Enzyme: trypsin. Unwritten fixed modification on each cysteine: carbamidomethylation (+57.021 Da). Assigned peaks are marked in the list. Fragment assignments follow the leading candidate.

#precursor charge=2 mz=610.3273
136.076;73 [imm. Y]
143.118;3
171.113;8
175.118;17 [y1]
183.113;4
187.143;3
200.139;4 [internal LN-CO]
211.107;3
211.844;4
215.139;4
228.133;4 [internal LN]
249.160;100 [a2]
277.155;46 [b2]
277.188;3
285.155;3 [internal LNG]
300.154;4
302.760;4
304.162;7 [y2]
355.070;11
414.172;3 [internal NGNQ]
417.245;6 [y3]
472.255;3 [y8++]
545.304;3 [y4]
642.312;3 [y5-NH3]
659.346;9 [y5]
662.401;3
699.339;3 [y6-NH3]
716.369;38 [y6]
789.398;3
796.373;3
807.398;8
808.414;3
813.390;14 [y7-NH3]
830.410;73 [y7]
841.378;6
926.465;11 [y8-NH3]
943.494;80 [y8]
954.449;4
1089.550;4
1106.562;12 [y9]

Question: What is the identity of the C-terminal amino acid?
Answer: That is arginine (R).

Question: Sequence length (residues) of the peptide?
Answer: Residues: 10.

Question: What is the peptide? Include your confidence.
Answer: LYLNGNQIER (confidence 0.99)

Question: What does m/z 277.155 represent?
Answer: Assignment for m/z 277.155: b2, i.e. the first 2 residues (LY), charge 1+.

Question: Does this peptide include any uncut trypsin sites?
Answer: No site was missed.

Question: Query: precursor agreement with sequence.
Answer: A theoretical m/z of 610.3251 puts the error at +3.6 ppm.

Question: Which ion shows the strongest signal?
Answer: m/z 249.160 is due to a2, that is, the first 2 residues (LY), charge 1+, minus CO.